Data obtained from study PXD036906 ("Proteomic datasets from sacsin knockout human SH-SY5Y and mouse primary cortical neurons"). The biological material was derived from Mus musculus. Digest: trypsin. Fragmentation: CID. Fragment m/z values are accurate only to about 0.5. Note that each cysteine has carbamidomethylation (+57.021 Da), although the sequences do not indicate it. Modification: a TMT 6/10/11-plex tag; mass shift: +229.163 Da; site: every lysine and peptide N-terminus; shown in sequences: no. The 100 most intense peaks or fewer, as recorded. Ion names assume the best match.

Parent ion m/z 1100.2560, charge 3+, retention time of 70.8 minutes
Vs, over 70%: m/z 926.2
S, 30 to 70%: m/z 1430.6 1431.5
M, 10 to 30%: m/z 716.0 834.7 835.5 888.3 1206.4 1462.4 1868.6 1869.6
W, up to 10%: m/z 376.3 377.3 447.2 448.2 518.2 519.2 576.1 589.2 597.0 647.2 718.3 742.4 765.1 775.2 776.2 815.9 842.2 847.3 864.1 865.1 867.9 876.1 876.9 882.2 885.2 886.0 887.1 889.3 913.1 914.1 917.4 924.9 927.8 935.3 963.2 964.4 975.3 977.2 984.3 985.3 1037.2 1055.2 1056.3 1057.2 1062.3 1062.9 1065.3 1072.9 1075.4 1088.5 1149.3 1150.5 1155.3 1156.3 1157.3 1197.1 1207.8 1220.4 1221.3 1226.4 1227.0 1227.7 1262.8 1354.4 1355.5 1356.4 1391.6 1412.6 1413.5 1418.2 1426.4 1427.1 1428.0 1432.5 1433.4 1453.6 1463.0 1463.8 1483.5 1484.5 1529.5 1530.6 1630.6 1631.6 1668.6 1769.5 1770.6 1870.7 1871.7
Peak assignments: 376.3 is y1 +K, 447.2 is y2 +A, 518.2 is y3 +A, 718.3 is y5 +EA, 847.3 is y6 +E, 1149.3 is y9 +SSQ, 1220.4 is y10 +A, 1430.6 is y12 +PI, 716.0 is y12^2, 1206.4 is y22^2, 775.2 is b6, 888.3 is b7 +L, 1155.3 is b10 +PGL, 834.7 is b15^2, 1868.6 is b17 +TV, 1462.4 is b28^2, 1412.6 is y12-18, 926.2 is b17-18^2, 876.9 is b16-18^2 or b16-17^2, 377.3 is y1 M+1, 448.2 is y2 M+1, 519.2 is y3 M+1, 776.2 is b6 M+1, 889.3 is b7 M+1, 1150.5 is y9 M+1, 1156.3 is b10 M+1, 1221.3 is y10 M+1, 1413.5 is y12-18 M+1, 1431.5 is y12 M+1, 1869.6 is b17 M+1
Top candidate: GTTSAQLPGLAQENATVPIASSQEEAAAK
Est. probability: 99%
PTMs: only the fixed ones; Theoretical neutral mass: 3297.7458 Da; Precursor error: +0.1 ppm; Share of listed intensity explained: 71%; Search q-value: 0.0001; From protein: Protein phosphatase 1 regulatory subunit 21 (Ppp1r21, Q3TDD9); Residues: 606-634; Species: Mus musculus